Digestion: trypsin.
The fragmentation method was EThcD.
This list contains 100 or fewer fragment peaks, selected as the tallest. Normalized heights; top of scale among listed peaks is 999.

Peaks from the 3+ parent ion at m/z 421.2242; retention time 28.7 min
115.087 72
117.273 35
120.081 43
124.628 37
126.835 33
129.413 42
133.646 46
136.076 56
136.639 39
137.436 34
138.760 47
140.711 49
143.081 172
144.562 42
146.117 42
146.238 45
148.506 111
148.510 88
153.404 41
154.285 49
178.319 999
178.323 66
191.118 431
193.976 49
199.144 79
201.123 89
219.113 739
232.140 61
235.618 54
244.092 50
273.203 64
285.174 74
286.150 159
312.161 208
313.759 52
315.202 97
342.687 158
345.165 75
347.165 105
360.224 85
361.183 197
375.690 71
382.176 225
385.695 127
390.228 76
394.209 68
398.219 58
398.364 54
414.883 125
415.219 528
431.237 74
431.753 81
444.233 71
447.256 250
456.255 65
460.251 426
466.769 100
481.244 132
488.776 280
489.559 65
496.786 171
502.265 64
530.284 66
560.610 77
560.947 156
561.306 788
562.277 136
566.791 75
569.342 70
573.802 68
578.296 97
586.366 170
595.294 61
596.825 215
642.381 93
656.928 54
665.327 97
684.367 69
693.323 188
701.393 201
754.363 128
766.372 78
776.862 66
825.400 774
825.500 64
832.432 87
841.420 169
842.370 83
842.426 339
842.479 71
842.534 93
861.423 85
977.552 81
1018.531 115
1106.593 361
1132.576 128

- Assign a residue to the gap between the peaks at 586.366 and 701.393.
  The separation is 115.027, consistent with aspartate (D) at residue mass 115.027.

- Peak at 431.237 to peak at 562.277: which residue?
  The spacing comes out at 131.040. That corresponds to methionine (M), residue mass 131.040.

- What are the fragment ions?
  360.22	y3
447.26	y4
578.30	y5
693.32	y6
347.17	y6++
431.24	z4
562.28	z5
861.42	z8
456.26	b4
569.34	b5
285.17	b5++
684.37	b6
342.69	b6++
273.20	c2
586.37	c5
701.39	c6
832.43	c7
1018.53	c9
1132.58	c10
566.79	c10++
120.08	b2-NH3++
415.22	prec-H2O+++

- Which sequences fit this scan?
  {"VREALDMSVNK": "99%"}
Likely co-fragmented peptide: AFYVEGR, charge 2, m/z 421.21; its peaks: b2 219.11, y2 232.14, y3 361.18, b3 382.18, y4 460.25, b4 481.24